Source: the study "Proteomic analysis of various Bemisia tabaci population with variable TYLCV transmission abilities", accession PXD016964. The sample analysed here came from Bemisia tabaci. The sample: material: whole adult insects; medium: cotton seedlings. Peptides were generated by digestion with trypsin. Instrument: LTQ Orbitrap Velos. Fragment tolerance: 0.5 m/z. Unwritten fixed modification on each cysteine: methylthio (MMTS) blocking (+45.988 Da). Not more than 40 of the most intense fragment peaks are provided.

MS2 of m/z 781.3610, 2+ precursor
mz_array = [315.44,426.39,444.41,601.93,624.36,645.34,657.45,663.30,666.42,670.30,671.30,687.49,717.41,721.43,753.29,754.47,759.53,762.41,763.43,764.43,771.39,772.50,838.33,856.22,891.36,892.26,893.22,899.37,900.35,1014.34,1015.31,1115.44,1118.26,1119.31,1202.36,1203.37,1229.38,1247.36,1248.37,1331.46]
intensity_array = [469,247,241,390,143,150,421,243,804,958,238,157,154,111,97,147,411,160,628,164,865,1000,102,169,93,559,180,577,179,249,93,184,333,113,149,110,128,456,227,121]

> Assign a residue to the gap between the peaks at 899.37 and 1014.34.
With a residue mass of 115.03, aspartate (D) matches the gap of 114.97.

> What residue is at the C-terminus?
Lysine, written K.

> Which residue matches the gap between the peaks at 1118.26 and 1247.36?
The gap comes to 129.10. The residue that fits is glutamate (E), residue mass 129.04.

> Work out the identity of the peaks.
670.30,y6
771.39,y7 +T
899.37,y8 +K
1014.34,y9 +D
1115.44,y10 +T
1202.36,y11 +S
601.93,y11^2
1331.46,y12 +E
666.42,y12^2
663.30,b6
892.26,b8 +KT
1118.26,b10 +PE
1247.36,b11 +E
624.36,b11^2
753.29,y7-H2O
1229.38,b11-H2O
772.50,precursor-H2O^2
671.30,y6 isotope
893.22,b8 isotope
900.35,y8 isotope
1015.31,y9 isotope
1119.31,b10 isotope
1203.37,y11 isotope
1248.37,b11 isotope

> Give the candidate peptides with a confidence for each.
TEESTDKTPEEPAK
Posterior probability: 0.99

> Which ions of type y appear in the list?
y6, y7, y8, y9, y10, y11 and y12.